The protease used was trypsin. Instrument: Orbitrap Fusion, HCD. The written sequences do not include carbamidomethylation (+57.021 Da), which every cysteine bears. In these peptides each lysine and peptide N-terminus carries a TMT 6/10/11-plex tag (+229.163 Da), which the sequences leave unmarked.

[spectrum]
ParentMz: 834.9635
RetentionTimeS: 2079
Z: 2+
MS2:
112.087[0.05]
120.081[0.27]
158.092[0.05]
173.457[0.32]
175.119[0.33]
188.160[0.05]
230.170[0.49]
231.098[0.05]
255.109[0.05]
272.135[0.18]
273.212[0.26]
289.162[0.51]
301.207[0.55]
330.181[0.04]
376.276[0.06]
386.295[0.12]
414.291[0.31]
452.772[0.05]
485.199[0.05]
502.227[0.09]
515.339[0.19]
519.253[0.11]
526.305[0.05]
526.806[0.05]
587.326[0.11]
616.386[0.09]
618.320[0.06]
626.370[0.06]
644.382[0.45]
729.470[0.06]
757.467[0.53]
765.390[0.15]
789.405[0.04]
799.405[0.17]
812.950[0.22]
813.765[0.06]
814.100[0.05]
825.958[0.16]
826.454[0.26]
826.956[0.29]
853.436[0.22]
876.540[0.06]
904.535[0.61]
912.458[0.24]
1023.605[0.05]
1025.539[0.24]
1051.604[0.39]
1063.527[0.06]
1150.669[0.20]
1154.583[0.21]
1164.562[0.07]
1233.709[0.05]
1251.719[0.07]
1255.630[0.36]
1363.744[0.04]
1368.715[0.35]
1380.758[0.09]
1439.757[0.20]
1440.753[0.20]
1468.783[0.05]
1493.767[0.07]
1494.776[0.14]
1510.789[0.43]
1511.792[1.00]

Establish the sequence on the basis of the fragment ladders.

The precursor at m/z 834.9635 with charge 2+ has a neutral mass of 1667.912 Da.

y series, C-terminal residue first, counted from water plus a proton (19.018):
y1 175.119: +156.101 = R
y2 289.162: +114.043 = N
y4 519.253: +230.091 = perhaps E + T, or M + V (order unknown)
y5 618.320: +99.067 = V
y6 765.390: +147.070 = F
y7 912.458: +147.068 = F
y8 1025.539: +113.081 = L/I
y9 1154.583: +129.044 = E
y10 1255.630: +101.047 = T
y11 1368.715: +113.085 = L/I
The whole peptide (MH+) lies 300.20 above the last y ion, matching A with the terminal +229.16

Starting from a proton (1.007), the b series reads from the N-terminus:
b1 301.207: +300.200 = A with the terminal +229.16
b2 414.291: +113.084 = L/I
b3 515.339: +101.048 = T
b4 644.382: +129.043 = E
b5 757.467: +113.085 = L/I
b6 904.535: +147.068 = F
b7 1051.604: +147.069 = F
b8 1150.669: +99.065 = V
b9 1251.719: +101.050 = T
b10 1380.758: +129.039 = E
Final b -> MH+ less water: 270.15 = perhaps N + R (order unknown)

The spectrum is assigned to ALTELFFVTENR, calculated mass 1667.909 Da. Note that the steps do not separate L from I.

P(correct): 99%
Peak labels: 175.119 y1, 289.162 y2, 519.253 y4, 618.320 y5, 765.390 y6, 912.458 y7, 1025.539 y8, 1154.583 y9, 1255.630 y10, 1368.715 y11, 301.207 b1, 414.291 b2, 515.339 b3, 644.382 b4, 757.467 b5, 904.535 b6, 1051.604 b7, 1150.669 b8, 1251.719 b9, 1380.758 b10, 158.092 y1-NH3, 272.135 y2-NH3, 502.227 y4-NH3, 626.370 b4-H2O, 1233.709 b9-H2O, 273.212 a1, 386.295 a2, 616.386 a4, 729.470 a5, 876.540 a6, 1023.605 a7, 825.958 precursor-H2O^2+, 826.454 precursor-NH3^2+, 231.098 internal-TE, 112.087 imm(R-NH3), 120.081 imm(F), 230.170 tag ion, 826.956 precursor-NH3^2+ iso1